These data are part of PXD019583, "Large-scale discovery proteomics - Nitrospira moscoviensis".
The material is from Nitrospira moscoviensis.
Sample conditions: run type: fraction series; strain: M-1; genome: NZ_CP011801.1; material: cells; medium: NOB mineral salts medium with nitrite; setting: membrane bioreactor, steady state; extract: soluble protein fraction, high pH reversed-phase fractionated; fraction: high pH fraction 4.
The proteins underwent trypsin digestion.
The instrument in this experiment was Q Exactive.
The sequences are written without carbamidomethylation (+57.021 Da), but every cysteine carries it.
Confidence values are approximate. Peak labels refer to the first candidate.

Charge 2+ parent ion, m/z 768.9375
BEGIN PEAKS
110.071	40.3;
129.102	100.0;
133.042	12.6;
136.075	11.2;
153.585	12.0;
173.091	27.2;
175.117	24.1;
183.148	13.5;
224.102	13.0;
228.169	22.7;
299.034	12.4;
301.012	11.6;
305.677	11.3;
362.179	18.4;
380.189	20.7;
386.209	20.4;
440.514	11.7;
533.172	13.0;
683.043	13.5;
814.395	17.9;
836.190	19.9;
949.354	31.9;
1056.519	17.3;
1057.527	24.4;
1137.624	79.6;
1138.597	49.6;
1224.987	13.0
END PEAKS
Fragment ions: {"175.12": "y1", "386.21": "y3", "814.40": "y7", "1137.62": "y10", "173.09": "b2"}
Best candidate: TAVKPILLAEDNPR, 90%
PTMs: none; Elemental formula: C68H117N19O21; Precursor error: -4.4 ppm; Explained intensity: 26%; Protein's organism: Nitrospira moscoviensis; Order not shown by the fragments: T1-A2, V3-K4, P5-L7, L8-D11, N12-P13